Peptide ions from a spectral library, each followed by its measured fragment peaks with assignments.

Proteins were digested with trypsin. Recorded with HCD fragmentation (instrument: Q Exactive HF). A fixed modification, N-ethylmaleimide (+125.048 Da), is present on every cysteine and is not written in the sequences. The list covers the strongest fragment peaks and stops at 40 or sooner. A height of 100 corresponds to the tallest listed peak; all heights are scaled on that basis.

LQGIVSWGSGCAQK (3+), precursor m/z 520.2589
120.081 33
129.102 38 y1-18
130.065 46
130.086 12 y1-17
131.118 10
132.081 13
136.076 9
143.081 12
143.118 15 internal-GI-28
145.097 11
147.113 19 y1
159.092 100 immonium W
169.133 14
170.060 10
171.113 12 internal-GI
175.119 16
180.102 33
187.087 12
197.129 17
214.118 10
225.123 9 b2-17
240.134 12
242.150 26 b2
244.166 26
246.124 9
257.161 11 y2-18
258.145 13 y2-17
299.062 20
299.171 31 b3
300.063 21
346.210 11 y3
368.192 11
384.265 10
412.255 12 b4
558.301 11
631.285 21 y5
718.318 16 y6
757.322 10 y7-18
775.341 50 y7
779.470 21
Estimated probability: 0.99